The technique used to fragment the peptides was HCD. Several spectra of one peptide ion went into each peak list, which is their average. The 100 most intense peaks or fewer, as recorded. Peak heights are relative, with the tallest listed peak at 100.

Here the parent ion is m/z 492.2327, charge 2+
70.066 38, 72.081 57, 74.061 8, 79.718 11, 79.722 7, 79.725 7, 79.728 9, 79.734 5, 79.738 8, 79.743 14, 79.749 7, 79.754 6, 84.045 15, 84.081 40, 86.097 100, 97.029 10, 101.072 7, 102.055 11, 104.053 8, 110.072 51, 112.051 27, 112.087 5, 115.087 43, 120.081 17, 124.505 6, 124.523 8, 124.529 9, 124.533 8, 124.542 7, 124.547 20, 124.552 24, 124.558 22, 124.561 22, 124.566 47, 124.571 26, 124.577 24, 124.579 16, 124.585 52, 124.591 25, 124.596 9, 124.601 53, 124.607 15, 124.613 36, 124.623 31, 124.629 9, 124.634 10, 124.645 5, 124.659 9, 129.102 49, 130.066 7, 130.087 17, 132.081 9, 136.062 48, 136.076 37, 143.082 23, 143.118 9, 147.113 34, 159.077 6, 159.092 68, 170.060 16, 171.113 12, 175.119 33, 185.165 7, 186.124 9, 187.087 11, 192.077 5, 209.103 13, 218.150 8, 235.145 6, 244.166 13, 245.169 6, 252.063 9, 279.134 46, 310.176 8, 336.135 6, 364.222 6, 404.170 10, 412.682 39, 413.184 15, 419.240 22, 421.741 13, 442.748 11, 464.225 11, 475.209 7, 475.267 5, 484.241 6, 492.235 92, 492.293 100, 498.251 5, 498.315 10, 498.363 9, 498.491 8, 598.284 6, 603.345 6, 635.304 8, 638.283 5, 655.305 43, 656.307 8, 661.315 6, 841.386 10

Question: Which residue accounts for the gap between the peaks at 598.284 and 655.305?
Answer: The residue mass of glycine (G) is 57.021, which matches the gap of 57.021.

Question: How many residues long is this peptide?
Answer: Number of residues: 9.

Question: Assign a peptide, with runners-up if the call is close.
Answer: AAWGNSSYK (99%)

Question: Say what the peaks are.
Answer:
  147.113 y1
  310.176 y2
  484.241 y4
  598.284 y5
  655.305 y6
  841.386 y7
  143.082 b2
  129.102 y1-H2O
  130.087 y1-NH3
  638.283 y6-NH3
  412.682 y7-NH3^2
  115.087 a2
  492.235 prec^2
  84.081 imm K-NH3
  136.076 imm Y
  159.092 imm W
  413.184 y7-NH3^2 13C
  656.307 y6 13C

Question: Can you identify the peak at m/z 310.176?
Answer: m/z 310.176 corresponds to y2, i.e. the last 2 residues (YK), charge 1+.